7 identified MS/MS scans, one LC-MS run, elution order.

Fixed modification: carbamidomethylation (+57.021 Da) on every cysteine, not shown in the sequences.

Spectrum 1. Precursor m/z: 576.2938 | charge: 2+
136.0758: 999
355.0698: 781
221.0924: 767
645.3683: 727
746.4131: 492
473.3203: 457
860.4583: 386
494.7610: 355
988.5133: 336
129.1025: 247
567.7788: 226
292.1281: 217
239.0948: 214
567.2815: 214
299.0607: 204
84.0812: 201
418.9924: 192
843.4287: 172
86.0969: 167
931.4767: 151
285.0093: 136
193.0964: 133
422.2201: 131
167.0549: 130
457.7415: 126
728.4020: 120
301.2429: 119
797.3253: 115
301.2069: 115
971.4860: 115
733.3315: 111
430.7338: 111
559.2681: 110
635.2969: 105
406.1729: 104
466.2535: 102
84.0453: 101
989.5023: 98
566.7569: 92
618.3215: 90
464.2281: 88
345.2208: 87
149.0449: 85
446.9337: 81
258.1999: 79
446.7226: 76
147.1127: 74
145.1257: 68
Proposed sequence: YGANTGDGIRK
Conf.: 99%
Chemical formula: C48H78N16O17 | Error: -0.0 ppm | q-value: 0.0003 | From protein: Beta-hexosaminidase bacterial type N-terminal domain-containing protein (PBR_1224, D8DV24) | Location: 481-491 | Residues whose order the peaks leave open: G6-D7, G8-R10
Peak identities: K-NH3 immonium 84.0812; L/I immonium 86.0969; y1-H2O 129.1025; Y immonium 136.0758; y1 147.1127; a2 193.0964; b2 221.0924; b3 292.1281; b4 406.1729; y8-NH3++ 422.2201; y8++ 430.7338; y9-NH3++ 457.7415; y9++ 466.2535; y4 473.3203; y10++ 494.7610; prec-H2O++ 567.2815; prec-NH3++ 567.7788; y6 645.3683; y7-H2O 728.4020; y7 746.4131; y8-NH3 843.4287; y8 860.4583; y10-NH3 971.4860; y10 988.5133

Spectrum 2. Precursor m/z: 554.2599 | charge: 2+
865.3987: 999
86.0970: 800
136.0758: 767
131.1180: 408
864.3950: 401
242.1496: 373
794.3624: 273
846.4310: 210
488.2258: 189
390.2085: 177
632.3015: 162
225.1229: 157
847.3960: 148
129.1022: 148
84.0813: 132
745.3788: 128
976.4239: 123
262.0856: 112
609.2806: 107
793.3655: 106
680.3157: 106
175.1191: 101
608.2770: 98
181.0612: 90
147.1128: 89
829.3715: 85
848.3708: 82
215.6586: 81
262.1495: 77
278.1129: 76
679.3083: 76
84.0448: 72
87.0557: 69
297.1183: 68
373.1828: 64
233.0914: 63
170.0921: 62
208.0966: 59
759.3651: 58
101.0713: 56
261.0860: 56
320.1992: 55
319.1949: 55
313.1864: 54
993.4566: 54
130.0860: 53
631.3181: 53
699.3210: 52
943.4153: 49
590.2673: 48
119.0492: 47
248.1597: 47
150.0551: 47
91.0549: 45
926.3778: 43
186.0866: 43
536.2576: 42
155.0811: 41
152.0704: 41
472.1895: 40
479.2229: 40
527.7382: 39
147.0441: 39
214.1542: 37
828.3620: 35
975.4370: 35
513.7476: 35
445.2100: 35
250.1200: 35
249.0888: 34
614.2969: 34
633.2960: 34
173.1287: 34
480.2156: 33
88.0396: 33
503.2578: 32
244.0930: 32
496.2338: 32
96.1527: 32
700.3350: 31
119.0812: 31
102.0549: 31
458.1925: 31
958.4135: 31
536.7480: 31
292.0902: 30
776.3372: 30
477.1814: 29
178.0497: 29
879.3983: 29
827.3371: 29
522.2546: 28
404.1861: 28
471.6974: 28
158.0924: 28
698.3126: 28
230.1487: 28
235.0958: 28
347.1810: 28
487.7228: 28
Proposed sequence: NM[Oxidation]TIEEQAR
Conf.: 99%
Chemical formula: C43H74N14O18S | Error: +2.4 ppm | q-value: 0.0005 | From protein: Inosine-5'-monophosphate dehydrogenase (guaB, D8DZV6) | Location: 78-86 | Residues whose order the peaks leave open: N1-M2, E6-A8
Peak identities: E-H2O immonium 84.0448; L/I immonium 86.0970; a1 87.0557; Q immonium 101.0713; E immonium 102.0549; y1-NH3 158.0924; y1 175.1191; b2 262.0856; y4 503.2578; y5 632.3015; y6 745.3788; y7 846.4310

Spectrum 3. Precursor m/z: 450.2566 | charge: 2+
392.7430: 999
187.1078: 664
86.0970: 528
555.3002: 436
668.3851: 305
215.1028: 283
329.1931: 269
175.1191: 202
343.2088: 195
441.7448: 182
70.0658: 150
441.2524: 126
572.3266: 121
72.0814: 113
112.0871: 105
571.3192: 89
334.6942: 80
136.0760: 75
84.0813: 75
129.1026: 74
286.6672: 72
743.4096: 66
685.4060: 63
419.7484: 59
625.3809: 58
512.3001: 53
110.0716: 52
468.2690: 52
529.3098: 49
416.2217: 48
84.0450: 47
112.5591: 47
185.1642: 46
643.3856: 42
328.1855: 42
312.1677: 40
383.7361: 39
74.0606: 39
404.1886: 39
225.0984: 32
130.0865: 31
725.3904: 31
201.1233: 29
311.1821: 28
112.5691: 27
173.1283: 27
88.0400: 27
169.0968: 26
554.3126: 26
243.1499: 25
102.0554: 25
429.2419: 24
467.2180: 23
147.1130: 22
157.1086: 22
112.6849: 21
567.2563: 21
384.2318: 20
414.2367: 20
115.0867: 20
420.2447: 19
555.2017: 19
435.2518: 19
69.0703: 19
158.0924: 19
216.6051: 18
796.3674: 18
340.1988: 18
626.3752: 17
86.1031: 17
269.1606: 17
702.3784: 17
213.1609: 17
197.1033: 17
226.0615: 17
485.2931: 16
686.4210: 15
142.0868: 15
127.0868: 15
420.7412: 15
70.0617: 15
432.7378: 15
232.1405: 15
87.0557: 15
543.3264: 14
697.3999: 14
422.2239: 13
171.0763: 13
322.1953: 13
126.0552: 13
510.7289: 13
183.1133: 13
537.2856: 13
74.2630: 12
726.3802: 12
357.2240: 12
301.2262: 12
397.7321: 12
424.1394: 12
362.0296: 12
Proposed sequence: DVISRPGR
Conf.: 99%
Chemical formula: C37H66N14O12 | Error: +0.2 ppm | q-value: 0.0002 | From protein: Spy-like protein (PBR_2741, D8DZ28) | Location: 68-75 | Residues whose order the peaks leave open: none
Peak identities: P immonium 70.0658; V immonium 72.0814; L/I immonium 86.0970; a1 88.0400; R-NH3 immonium 112.0871; y1-H2O 157.1086; y1-NH3 158.0924; IS-CO internal 173.1283; y1 175.1191; IS-H2O internal 183.1133; VI-CO internal 185.1642; a2 187.1078; IS internal 201.1233; VI internal 213.1609; b2 215.1028; y2 232.1405; y4++ 243.1499; y5++ 286.6672; y3-H2O 311.1821; y3-NH3 312.1677; b3 328.1855; y3 329.1931; y6++ 343.2088; ISR internal 357.2240; y7-H2O++ 383.7361; y7-NH3++ 384.2318; y7++ 392.7430; prec-H2O++ 441.2524; prec-NH3++ 441.7448; y4-NH3 468.2690; y4 485.2931; a5 543.3264; y5-H2O 554.3126; y5-NH3 555.3002; b5 571.3192; y5 572.3266; y6 685.4060; a7 697.3999; b7 725.3904

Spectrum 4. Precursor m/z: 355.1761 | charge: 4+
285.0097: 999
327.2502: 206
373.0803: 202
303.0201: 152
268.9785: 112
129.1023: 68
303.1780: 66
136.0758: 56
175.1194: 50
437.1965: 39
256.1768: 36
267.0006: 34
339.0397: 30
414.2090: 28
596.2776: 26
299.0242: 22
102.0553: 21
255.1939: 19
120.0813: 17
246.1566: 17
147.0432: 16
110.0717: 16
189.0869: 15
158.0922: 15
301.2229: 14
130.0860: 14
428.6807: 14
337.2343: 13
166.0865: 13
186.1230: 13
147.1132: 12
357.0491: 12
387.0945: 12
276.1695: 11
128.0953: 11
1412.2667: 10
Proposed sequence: KDNTHYNIEGAR
Conf.: 90%
Chemical formula: C59H92N20O21 | Error: +0.5 ppm | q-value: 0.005 | From protein: Transcriptional regulator, GntR family (PBR_1298, D8DTP7) | Location: 236-247 | Residues whose order the peaks leave open: K1-H5, Y6-N7, I8-E9
Peak identities: E immonium 102.0553; H immonium 110.0717; Y immonium 136.0758; y1-NH3 158.0922; y1 175.1194; y2 246.1566; y3 303.1780; y4-H2O 414.2090; b7-NH3++ 428.6807; b7++ 437.1965; b5 596.2776

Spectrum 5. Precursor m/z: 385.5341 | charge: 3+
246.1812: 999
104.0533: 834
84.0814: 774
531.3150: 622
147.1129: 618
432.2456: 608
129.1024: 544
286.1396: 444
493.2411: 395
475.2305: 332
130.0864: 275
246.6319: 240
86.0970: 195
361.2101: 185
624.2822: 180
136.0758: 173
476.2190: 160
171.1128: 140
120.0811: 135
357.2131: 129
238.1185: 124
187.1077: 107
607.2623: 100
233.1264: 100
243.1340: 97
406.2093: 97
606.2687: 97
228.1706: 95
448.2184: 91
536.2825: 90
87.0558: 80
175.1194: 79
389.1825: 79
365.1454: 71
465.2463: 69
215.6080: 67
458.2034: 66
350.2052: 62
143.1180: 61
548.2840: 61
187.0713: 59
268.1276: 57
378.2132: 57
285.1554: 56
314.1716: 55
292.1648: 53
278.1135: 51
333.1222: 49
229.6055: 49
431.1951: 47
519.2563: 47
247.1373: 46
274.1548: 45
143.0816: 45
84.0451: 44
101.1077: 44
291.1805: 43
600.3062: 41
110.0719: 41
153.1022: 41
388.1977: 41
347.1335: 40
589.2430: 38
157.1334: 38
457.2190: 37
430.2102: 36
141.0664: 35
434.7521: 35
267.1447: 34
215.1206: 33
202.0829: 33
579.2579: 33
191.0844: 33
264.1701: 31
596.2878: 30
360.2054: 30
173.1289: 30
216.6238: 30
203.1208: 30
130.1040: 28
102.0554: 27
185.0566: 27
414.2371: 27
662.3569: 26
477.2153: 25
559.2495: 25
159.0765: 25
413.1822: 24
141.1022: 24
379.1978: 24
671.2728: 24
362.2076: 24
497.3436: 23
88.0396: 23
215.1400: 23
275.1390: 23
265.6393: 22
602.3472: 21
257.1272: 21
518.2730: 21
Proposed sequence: KYNSMVADVK
Conf.: 99%
Chemical formula: C50H83N13O16S | Error: +0.3 ppm | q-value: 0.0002 | From protein: beta-galactosidase (PBR_1965, D8DWD5) | Location: 516-525 | Residues whose order the peaks leave open: K1-Y2
Peak identities: K-NH3 immonium 84.0814; N immonium 87.0558; D immonium 88.0396; a1 101.1077; M immonium 104.0533; y1-H2O 129.1024; y1-NH3 130.0864; y1-H2O 13C 130.1040; Y immonium 136.0758; VA-CO internal 143.1180; y1 147.1129; AD-CO internal 159.0765; VA internal 171.1128; AD internal 187.0713; NS internal 202.0829; y4++ 216.6238; y2-H2O 228.1706; b4-H2O++ 238.1185; y2 246.1812; a2 264.1701; b2-H2O 274.1548; b2-NH3 275.1390; YN internal 278.1135; VAD internal 286.1396; b2 292.1648; NSM internal 333.1222; YNS-H2O internal 347.1335; y3 361.2101; YNS internal 365.1454; a3 378.2132; b3-H2O 388.1977; b3-NH3 389.1825; b3 406.2093; y4-H2O 414.2371; y4 432.2456; a4 465.2463; b4-H2O 475.2305; b4-NH3 476.2190; b4 493.2411; y5 531.3150; a5 596.2878; b5-H2O 606.2687; b5 624.2822; y6 662.3569

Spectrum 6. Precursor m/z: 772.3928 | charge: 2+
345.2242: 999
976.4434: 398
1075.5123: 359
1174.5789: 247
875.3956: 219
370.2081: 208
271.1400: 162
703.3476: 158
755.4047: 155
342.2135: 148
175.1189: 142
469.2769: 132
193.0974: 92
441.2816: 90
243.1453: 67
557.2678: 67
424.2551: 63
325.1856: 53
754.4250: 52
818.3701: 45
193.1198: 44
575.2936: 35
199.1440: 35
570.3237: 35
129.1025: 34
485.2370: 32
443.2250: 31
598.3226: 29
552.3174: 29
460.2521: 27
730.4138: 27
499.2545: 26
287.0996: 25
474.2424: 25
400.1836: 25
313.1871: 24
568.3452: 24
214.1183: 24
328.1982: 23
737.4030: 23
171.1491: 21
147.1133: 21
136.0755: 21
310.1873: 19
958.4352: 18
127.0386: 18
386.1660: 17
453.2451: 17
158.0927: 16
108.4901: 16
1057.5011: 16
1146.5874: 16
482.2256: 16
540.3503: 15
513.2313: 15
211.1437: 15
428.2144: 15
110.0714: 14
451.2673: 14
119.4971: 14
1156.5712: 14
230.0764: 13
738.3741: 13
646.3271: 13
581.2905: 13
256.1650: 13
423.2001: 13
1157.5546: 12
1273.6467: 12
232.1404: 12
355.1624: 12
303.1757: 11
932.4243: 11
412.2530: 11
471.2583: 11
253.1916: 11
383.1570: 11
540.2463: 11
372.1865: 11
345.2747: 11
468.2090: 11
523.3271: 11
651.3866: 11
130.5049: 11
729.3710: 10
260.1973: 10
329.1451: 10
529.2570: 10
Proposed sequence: VGGGVVVTGDGATGNAGR
Conf.: 99%
Chemical formula: C62H106N22O24 | Error: -2.6 ppm | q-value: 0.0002 | From protein: Putative lipoprotein (PBR_1964, D8DWD4) | Location: 229-246 | Residues whose order the peaks leave open: V1-G3, G14-N15
Peak identities: a2 129.1025; y1-NH3 158.0927; VV-CO internal 171.1491; y1 175.1189; VV internal 199.1440; b3 214.1183; GDG internal 230.0764; y2 232.1404; a4 243.1453; GVV internal 256.1650; b4 271.1400; y3 303.1757; GGVV internal 313.1871; a5 342.2135; b5 370.2081; a6 441.2816; b6-H2O 451.2673; b6 469.2769; y5 474.2424; y12-H2O++ 529.2570; a7 540.3503; b7 568.3452; y6 575.2936; y7 646.3271; b8-H2O 651.3866; y8 703.3476; y9 818.3701; y10 875.3956; y11-H2O 958.4352; y11 976.4434; y12-H2O 1057.5011; y12 1075.5123; y13-H2O 1156.5712; y13-NH3 1157.5546; y13 1174.5789; y14 1273.6467

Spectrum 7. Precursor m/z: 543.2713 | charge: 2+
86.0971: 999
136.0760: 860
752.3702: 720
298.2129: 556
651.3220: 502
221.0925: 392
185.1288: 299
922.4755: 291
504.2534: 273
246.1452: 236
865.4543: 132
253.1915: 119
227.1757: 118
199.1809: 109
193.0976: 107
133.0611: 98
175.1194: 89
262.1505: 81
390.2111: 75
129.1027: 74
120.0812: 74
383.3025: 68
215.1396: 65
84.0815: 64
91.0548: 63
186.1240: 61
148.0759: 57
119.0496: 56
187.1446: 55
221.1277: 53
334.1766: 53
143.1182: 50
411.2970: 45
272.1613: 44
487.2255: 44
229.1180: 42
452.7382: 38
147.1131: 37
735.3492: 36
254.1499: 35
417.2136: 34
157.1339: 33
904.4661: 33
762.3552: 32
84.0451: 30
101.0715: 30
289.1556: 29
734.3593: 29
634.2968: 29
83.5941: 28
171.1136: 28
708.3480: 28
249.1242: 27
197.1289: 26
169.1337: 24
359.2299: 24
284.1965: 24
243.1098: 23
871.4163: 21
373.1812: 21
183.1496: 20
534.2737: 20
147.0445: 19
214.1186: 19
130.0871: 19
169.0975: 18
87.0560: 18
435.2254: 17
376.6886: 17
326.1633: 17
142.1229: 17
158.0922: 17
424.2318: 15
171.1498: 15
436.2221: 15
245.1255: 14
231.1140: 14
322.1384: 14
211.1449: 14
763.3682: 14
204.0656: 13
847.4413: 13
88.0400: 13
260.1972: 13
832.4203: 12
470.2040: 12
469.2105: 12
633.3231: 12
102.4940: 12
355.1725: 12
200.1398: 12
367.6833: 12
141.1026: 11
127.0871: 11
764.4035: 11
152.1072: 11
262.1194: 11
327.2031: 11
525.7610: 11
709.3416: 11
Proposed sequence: YGLTFNQSR
Conf.: 99%
Chemical formula: C48H72N14O15 | Error: -1.9 ppm | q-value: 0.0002 | From protein: TonB-dependent receptor domain protein (PBR_0805, D8E0I0) | Location: 733-741 | Residues whose order the peaks leave open: none
Peak identities: Q-NH3 immonium 84.0451; L/I immonium 86.0971; N immonium 87.0560; Q immonium 101.0715; F immonium 120.0812; Y immonium 136.0760; GL-CO internal 143.1182; y1-NH3 158.0922; GL internal 171.1136; y1 175.1194; LT-CO internal 187.1446; a2 193.0976; LT-H2O internal 197.1289; LT internal 215.1396; b2 221.0925; TF-CO internal 221.1277; TF-H2O internal 231.1140; NQ internal 243.1098; y2-NH3 245.1255; TF internal 249.1242; GLT-H2O internal 254.1499; FN internal 262.1194; y2 262.1505; GLT internal 272.1613; y5++ 326.1633; b3 334.1766; y6-H2O++ 367.6833; y3-NH3 373.1812; y6++ 376.6886; y3 390.2111; b4-H2O 417.2136; b4 435.2254; y8-H2O++ 452.7382; y4-NH3 487.2255; y4 504.2534; prec-H2O++ 534.2737; y5-NH3 634.2968; y5 651.3220; y6-H2O 734.3593; y6-NH3 735.3492; y6 752.3702; y7-H2O 847.4413; y7 865.4543; y8-H2O 904.4661; y8 922.4755

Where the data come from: Sample from Segatella baroniae B14. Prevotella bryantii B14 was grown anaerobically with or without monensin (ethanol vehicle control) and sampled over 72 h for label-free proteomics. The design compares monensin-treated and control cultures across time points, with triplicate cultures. Experimental condition: strain: B14; material: cells; medium: M2-B. Digestion enzyme: trypsin. Instrument: Q Exactive HF; fragmentation: HCD.